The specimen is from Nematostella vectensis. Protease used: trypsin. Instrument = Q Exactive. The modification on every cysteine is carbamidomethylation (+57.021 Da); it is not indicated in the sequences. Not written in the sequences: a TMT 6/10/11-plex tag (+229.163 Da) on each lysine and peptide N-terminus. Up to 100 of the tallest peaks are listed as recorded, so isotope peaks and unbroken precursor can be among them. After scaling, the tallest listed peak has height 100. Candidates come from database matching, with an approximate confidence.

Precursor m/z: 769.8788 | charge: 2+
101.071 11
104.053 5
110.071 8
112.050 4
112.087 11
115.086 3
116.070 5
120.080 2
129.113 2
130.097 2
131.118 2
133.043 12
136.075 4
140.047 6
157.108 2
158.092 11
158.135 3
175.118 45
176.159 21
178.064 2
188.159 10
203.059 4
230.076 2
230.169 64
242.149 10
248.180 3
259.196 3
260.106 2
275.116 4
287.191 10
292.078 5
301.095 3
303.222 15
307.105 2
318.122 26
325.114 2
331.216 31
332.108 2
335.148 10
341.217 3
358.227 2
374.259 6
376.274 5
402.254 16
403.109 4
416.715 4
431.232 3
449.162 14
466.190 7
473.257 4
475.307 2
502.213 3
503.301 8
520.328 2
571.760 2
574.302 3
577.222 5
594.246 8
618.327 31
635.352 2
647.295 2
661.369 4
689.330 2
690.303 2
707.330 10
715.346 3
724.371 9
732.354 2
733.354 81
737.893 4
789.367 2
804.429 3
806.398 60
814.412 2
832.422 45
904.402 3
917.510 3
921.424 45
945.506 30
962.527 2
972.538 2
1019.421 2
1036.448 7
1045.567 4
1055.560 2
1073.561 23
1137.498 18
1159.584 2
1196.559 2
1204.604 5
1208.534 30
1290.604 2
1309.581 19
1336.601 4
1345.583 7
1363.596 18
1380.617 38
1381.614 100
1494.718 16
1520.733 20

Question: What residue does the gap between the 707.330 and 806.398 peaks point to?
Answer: The two peaks differ by 99.068; this matches valine (V), residue mass 99.068.

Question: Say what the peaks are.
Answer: y1 at 175.118 | y2 at 335.148 | y3 at 466.190 | y4 at 594.246 | y5 at 707.330 | y6 at 806.398 | y7 at 921.424 | y8 at 1036.448 | y9 at 1137.498 | y10 at 1208.534 | b1 at 331.216 | b2 at 402.254 | b3 at 503.301 | b4 at 618.327 | b5 at 733.354 | b6 at 832.422 | b7 at 945.506 | b8 at 1073.561 | b9 at 1204.604 | y1-H2O at 157.108 | y1-NH3 at 158.092 | y2-NH3 at 318.122 | y3-NH3 at 449.162 | y4-NH3 at 577.222 | y5-NH3 at 690.303 | y6-NH3 at 789.367 | y7-NH3 at 904.402 | y8-NH3 at 1019.421 | b5-H2O at 715.346 | b6-H2O at 814.412 | b8-H2O at 1055.560 | a1 at 303.222 | a2 at 374.259 | a3 at 475.307 | a6 at 804.429 | a7 at 917.510 | a8 at 1045.567 | internal-LQ at 242.149 | internal-QM at 260.106 | internal-MC at 292.078 | internal-TDD at 332.108 | internal-VLQ at 341.217 | imm. Q at 101.071 | imm. M at 104.053 | imm. R-NH3 at 112.087 | imm. R at 129.113 | imm. C(cam) at 133.043 | intact tag at 230.169

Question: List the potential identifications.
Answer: TATDDVLQMCR
Match confidence: 0.99

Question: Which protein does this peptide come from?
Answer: Uncharacterized protein (NEMVEDRAFT_v1g248321, A7T095), residues 745 to 755 (shared; other genes: 1).

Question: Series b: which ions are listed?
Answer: b1, b2, b3, b4, b5, b6, b7, b8 and b9.